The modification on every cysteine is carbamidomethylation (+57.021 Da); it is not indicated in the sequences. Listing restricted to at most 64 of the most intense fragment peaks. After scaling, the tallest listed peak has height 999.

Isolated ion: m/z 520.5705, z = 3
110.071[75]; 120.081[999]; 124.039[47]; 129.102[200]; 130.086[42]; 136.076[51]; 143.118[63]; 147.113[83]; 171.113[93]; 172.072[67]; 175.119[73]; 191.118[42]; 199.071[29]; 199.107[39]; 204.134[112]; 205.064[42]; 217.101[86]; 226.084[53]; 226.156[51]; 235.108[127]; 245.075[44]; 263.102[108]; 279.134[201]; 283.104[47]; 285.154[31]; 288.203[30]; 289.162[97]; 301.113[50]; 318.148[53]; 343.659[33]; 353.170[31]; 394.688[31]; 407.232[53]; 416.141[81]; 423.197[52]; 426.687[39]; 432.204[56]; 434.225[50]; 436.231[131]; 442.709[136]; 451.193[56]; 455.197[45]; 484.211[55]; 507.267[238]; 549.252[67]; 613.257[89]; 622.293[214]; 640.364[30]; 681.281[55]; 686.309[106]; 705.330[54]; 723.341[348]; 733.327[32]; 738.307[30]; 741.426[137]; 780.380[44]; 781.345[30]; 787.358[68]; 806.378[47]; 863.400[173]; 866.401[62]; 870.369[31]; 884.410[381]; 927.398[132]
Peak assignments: 147.113 y1 +K | 204.134 y2 +G | 434.225 y4 +TE | 549.252 y5 +D | 686.309 y6 +H | 343.659 y6^2 | 787.358 y7 +T | 884.410 y8 +P | 442.709 y8^2 | 263.102 b2 +FD | 129.102 y1-18 | 130.086 y1-17 | 866.401 y8-18 | 235.108 a2 | 283.104 ENG-18 internal | 285.154 NGL internal | 301.113 ENG internal | 416.141 DENG internal | 451.193 PTHD internal | 681.281 PTHDTE internal | 110.071 H immonium | 120.081 F immonium
Leading candidate: FDENGLPTHDTEGK
Estimated probability: 99%
Monoisotopic mass: 1558.6900 Da
Precursor error: -0.2 ppm
Matched intensity: 47%
Backbone bonds with an ion: 8 of 13
Species: Mus musculus
Precursor neutral mass: 1558.690 Da
Probably mixed in: LGM(ox)TDAFGGR (2+, m/z 520.74): 171.113 b2 | 175.119 y1 | 289.162 y3 | 318.148 b3 | 436.231 y4 | 507.267 y5 | 622.293 y6 | 723.341 y7 | 927.398 y9

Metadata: This sample is of Mus musculus origin. Proteins were cut into peptides with trypsin. Acquired on Orbitrap Exploris 480 with HCD.